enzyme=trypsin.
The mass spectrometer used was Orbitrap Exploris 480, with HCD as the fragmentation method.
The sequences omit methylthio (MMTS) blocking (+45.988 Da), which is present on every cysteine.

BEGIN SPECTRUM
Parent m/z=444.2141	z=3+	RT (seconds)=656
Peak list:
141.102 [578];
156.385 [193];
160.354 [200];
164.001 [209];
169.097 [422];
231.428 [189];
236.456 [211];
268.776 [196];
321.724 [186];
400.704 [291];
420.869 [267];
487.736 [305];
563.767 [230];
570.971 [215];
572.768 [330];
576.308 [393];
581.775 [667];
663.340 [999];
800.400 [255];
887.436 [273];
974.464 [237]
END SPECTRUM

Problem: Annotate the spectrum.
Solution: a2 = 141.102, b2 = 169.097, y7(2+) = 400.704, y9(2+) = 487.736, y11-H2O(2+) = 572.768, y5 = 576.308, y11(2+) = 581.775, y6 = 663.340, y7 = 800.400, y8 = 887.436, y9 = 974.464

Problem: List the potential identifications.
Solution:
1. APSTSSHSSSQVR (prob. 99%)

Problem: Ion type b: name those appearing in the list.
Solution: b2.

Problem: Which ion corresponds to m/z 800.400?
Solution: The m/z 800.400 peak is y7, meaning the last 7 residues (HSSSQVR), charge 1+.